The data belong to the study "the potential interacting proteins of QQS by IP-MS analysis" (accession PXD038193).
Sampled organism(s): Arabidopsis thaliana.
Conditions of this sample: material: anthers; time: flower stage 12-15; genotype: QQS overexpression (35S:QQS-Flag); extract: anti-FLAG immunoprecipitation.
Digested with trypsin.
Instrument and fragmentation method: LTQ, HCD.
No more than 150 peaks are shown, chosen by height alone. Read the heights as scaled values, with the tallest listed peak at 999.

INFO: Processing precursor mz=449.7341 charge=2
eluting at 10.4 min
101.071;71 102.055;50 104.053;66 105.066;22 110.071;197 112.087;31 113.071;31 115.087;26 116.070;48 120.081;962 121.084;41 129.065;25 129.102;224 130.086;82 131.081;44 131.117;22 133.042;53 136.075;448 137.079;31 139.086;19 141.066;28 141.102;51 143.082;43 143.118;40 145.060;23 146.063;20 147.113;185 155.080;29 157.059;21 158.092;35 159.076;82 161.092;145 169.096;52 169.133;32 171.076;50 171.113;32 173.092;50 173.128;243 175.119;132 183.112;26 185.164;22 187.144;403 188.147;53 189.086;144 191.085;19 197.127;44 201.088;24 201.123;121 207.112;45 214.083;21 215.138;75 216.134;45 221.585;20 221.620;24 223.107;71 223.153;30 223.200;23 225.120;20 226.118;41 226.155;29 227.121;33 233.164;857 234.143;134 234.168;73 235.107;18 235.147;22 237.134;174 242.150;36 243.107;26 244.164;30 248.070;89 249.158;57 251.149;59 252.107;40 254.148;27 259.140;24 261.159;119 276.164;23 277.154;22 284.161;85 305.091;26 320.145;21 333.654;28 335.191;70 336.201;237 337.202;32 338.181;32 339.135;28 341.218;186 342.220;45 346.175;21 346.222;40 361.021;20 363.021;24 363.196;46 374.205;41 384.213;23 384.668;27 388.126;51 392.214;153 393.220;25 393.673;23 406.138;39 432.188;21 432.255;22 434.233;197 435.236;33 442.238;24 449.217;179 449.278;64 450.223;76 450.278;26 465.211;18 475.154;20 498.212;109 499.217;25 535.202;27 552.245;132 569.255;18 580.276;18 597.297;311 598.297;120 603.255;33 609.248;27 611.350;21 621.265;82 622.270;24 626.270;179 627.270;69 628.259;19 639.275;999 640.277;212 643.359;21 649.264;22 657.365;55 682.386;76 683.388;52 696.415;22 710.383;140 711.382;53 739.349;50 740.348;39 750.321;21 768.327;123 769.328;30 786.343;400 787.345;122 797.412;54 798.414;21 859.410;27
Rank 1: TSLYASTR
ID confidence: 99%
Modifications: none; Theoretical neutral mass: 897.4556 Da; Explained intensity: 17%; Specificity: one end was not made by the enzyme
Fragment annotation: 112.087 (immonium R-NH3); 136.075 (immonium Y); 137.079 (immonium Y+i); 158.092 (y1-NH3); 161.092 (a2); 171.076 (b2-H2O); 175.119 (y1); 189.086 (b2); 259.140 (y2-NH3); 276.164 (y2); 284.161 (b3-H2O); 346.175 (y3-NH3); 363.196 (y3); 434.233 (y4); 435.236 (y4+i); 580.276 (y5-NH3); 597.297 (y5); 598.297 (y5+i); 710.383 (y6); 711.382 (y6+i); 797.412 (y7); 798.414 (y7+i)